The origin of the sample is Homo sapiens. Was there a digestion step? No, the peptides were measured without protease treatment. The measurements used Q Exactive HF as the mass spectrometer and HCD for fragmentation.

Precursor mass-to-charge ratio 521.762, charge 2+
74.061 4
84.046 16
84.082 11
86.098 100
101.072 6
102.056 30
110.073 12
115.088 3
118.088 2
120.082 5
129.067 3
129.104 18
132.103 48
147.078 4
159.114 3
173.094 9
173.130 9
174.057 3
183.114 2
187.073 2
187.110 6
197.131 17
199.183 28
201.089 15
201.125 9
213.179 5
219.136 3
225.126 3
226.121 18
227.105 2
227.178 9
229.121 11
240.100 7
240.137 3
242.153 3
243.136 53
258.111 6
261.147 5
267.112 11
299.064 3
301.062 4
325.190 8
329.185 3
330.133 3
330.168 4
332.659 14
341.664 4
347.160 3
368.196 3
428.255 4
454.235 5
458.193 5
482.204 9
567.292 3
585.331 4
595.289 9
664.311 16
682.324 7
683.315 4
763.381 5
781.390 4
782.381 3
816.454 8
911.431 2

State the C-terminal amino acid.
It is leucine or isoleucine (L/I).

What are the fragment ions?
132.10 y(1) +L; 261.15 y(2) +E; 585.33 y(5) +PQV; 201.09 b(2) +AE; 330.13 b(3) +E; 458.19 b(4) +Q; 782.38 b(7) +PQV; 243.14 y(2)-H2O; 173.09 a(2); 325.19 int PQV; 454.24 int PQVE; 84.05 imm(E-H2O); 86.10 imm(L/I); 101.07 imm(Q); 102.06 imm(E)

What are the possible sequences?
AEEQPQVEL, probability 0.99

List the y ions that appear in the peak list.
y1, y2 and y5.

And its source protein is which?
Chloride intracellular channel protein 1 (CLIC1, O00299), residues 2 to 10.